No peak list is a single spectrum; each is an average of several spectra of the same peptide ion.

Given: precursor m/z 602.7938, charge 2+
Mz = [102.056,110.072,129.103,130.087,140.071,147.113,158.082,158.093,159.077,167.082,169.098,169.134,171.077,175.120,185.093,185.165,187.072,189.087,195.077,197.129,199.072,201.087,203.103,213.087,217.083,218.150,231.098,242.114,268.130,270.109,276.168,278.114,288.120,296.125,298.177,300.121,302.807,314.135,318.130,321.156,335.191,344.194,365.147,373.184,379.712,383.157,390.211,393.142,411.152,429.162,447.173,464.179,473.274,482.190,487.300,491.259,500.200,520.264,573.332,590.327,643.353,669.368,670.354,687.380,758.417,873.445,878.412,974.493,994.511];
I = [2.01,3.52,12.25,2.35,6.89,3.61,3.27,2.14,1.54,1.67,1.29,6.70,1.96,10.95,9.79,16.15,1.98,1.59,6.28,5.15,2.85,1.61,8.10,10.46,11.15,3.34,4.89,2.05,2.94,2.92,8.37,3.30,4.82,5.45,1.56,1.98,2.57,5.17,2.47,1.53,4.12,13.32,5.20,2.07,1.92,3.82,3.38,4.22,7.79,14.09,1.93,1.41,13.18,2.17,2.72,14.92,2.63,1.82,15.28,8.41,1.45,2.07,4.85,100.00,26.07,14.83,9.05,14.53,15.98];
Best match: ETTDAPVTNTR
ID confidence: confident
Modified residues: none | Molecular formula: C48H81N15O21 | Theoretical neutral mass: 1203.5731 Da | Intensity explained: 65% | Order not shown by the fragments: E1-T2
Annotation: 102.056 a_1; 158.093 y_1-NH3; 159.077 DA-CO internal; 169.098 AP internal; 169.134 PV-CO internal; 175.120 y_1; 187.072 DA internal; 189.087 TD-CO internal; 197.129 PV internal; 199.072 TD-H2O internal; 203.103 a_2; 213.087 b_2-H2O; 217.083 TD internal; 231.098 b_2; 270.109 TDA-H2O internal; 276.168 y_2; 288.120 TDA internal; 298.177 PVT internal; 300.121 TTD-H2O internal; 314.135 b_3-H2O; 318.130 TTD internal; 335.191 y_6-H2O²⁺; 344.194 y_6²⁺; 373.184 y_3-NH3; 379.712 y_7²⁺; 390.211 y_3; 429.162 b_4-H2O; 447.173 b_4; 491.259 y_4; 500.200 b_5-H2O; 590.327 y_5; 669.368 y_6-H2O; 670.354 y_6-NH3; 687.380 y_6; 758.417 y_7; 873.445 y_8; 974.493 y_9

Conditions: organism=Escherichia coli. Acquired with HCD fragmentation.